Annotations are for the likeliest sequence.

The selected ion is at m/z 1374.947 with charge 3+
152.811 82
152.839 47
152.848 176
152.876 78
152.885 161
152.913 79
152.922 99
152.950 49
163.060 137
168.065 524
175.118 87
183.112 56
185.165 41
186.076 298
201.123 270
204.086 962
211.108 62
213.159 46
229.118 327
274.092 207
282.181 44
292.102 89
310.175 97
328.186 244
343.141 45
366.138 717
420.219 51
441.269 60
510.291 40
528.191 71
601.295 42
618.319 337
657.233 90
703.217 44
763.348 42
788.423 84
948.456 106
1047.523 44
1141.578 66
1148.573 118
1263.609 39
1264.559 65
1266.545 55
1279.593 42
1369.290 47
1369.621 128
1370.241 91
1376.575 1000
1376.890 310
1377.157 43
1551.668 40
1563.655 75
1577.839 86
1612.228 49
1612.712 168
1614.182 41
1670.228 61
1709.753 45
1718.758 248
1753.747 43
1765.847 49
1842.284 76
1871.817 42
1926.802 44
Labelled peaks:
175.118,y1 +R
420.219,y4 +GTS
618.319,y6 +PT
788.423,y8 +GL
948.456,y9 +C(cam)
1047.523,y10 +V
1148.573,y11 +T
1926.802,y17
229.118,b2 +EV
328.186,b3 +V
441.269,b4 +L
601.295,y6-NH3
211.108,b2-H2O
310.175,b3-H2O
510.291,b5-H2O
1871.817,b34-H2O^2
201.123,a2
Assignment: EVVLSC(cam)PN(deam)GGSLTHTYTHIESC(cam)QC(cam)QDTVC(cam)GLPTGTSR
Certainty: 85%
Mods: carbamidomethylation on C6, deamidation on N8, carbamidomethylation on C22, carbamidomethylation on C24 and carbamidomethylation on C29 | Elemental formula: C168H268N50O63S4 | Share of listed intensity explained: 23% | Observed mass: 4121.819 Da | Stretches of unproven order: E1-V2, S5-E20, S21-D26, G30-L31, P32-T33, G34-S36

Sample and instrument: Digested with trypsin. Fragmentation | HCD.